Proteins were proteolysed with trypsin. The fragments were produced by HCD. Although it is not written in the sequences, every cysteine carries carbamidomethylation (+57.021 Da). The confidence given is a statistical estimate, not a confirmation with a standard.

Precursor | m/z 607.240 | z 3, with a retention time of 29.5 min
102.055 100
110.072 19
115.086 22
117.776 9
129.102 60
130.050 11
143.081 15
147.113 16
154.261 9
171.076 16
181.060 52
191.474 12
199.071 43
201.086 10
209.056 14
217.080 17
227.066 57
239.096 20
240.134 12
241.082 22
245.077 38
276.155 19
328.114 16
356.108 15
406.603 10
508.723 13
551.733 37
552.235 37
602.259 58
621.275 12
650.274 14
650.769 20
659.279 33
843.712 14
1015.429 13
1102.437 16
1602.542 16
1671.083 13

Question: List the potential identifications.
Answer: EDEENTSAADHSEEEK
Reliability: 0.99

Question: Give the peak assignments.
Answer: 102.055 = a1; 110.072 = imm(H); 115.086 = int AA-CO; 129.102 = y1-H2O; 143.081 = int AA; 147.113 = y1; 217.080 = a2; 227.066 = b2-H2O; 245.077 = b2; 276.155 = y2; 356.108 = b3-H2O; 551.733 = y10^2; 552.235 = y10^2+i; 602.259 = y11^2; 621.275 = y5; 650.274 = y12-H2O^2; 650.769 = y12-NH3^2; 659.279 = y12^2; 1015.429 = y9

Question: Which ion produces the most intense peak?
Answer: m/z 102.055: a1, the first residue (E), charge 1+, minus CO.

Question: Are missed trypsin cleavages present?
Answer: No, none.

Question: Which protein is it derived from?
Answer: Transcription factor E2-alpha (TCF3, P15923), residues 503 to 518.